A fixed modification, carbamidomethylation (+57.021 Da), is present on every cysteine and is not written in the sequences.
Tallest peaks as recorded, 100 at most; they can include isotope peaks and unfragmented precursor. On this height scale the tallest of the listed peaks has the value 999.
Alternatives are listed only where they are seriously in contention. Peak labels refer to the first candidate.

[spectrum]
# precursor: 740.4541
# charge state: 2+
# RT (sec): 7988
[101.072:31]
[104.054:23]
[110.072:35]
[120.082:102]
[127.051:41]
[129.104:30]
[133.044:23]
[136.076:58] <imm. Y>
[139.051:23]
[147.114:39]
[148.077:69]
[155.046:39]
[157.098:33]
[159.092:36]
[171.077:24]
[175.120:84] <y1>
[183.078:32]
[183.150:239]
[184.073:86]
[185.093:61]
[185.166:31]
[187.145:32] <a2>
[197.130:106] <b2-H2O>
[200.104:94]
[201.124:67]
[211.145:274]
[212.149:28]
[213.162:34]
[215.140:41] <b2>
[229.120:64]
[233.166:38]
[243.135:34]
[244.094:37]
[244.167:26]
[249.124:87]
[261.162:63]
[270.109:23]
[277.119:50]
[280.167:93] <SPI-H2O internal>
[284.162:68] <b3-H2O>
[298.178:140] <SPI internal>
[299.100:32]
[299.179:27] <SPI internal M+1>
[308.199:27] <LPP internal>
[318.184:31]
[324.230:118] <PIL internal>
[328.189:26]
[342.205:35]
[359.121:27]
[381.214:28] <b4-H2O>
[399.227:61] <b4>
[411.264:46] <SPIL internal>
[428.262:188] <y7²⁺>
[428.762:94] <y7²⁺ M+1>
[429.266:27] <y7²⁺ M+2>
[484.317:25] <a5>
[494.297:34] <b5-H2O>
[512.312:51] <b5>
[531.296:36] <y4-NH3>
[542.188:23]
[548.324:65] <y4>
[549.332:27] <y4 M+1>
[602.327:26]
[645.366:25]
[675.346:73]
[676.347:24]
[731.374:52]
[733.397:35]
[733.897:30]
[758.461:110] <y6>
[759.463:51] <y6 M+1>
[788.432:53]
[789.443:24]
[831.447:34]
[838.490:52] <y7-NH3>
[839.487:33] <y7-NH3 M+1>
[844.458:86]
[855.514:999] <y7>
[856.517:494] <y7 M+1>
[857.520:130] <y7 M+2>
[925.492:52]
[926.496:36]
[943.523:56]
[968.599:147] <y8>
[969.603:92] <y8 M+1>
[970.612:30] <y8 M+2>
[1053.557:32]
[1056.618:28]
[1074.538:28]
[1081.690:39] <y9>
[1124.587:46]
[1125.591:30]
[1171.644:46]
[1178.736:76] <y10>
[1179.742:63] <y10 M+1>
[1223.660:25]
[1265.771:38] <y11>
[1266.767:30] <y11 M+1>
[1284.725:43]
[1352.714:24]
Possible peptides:
  ITSPILPPLPLYR: 99%
PTMs: none
Molecular formula: C72H118N16O17
Theoretical neutral mass: 1478.8861 Da
Precursor error: +5.1 ppm
Matched intensity: 56%
Species: Candida albicans
Precursor neutral mass: 1478.894 Da
Residues the ladder does not order: I1-T2, P8-L9, P10-Y12

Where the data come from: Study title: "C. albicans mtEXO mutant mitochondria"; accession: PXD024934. Species sampled: Candida albicans. Conditions of this sample: material: isolated mitochondria; extract: FASP trypsin digest. Digested with trypsin. The mass spectrometer used was LTQ Orbitrap Elite, with HCD as the fragmentation method.